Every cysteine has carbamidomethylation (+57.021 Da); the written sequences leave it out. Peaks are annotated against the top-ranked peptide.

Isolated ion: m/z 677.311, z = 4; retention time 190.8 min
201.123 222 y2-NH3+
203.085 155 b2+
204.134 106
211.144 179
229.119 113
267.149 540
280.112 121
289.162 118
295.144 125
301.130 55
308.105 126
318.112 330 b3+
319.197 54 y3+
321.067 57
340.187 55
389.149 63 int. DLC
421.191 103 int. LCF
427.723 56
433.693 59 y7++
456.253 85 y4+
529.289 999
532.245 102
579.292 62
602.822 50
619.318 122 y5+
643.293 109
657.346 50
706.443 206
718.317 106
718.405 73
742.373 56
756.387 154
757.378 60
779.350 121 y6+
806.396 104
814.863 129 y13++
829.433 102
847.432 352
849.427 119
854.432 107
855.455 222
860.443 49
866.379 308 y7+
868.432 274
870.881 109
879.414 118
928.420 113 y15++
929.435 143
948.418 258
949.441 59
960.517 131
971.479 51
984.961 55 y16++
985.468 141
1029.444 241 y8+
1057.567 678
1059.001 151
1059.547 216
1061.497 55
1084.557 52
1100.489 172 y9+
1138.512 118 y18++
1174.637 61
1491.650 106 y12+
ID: MADLCFLVQHYDLAYSCYHTAK, probability 0.99
PTMs: only the fixed ones
Elemental formula: C121H176N30O35S3
Intensity explained: 26%
Bonds covered: 14 of 21
From protein: Trafficking protein particle complex subunit 8 (TRAPPC8, Q9Y2L5)
Species: Homo sapiens
Measured neutral mass: 2705.215 Da

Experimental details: Organism: Homo sapiens. The enzyme used for digestion was trypsin. Fragmentation: HCD.